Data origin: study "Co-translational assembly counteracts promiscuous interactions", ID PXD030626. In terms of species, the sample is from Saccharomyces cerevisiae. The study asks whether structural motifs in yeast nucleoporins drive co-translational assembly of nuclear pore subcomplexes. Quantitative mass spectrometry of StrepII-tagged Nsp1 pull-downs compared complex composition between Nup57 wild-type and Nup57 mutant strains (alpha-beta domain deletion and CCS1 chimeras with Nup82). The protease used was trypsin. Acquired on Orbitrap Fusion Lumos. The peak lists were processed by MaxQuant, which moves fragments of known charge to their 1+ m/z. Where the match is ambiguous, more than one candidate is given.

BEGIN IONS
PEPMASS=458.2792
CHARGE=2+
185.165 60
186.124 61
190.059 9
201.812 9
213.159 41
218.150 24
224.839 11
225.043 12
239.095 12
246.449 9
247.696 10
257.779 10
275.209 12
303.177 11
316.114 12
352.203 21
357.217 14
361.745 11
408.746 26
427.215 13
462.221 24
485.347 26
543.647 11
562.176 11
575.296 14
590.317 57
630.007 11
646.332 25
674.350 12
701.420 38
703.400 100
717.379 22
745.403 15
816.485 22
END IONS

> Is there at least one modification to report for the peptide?
No modification to report.

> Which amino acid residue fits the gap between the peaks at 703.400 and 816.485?
With a residue mass of 113.084, leucine or isoleucine (L/I) matches the gap of 113.085.

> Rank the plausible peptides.
VLIKDEAK
Assignment confidence: 99%
Next best: none close

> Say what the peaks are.
703.400  y6
185.165  a2
590.317  y5
213.159  b2
408.746  y7++
218.150  y2
462.221  y4
816.485  y7
352.203  y6++
357.217  internal IKD
316.114  internal DEA

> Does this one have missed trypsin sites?
Number missed: 1, directly after K4.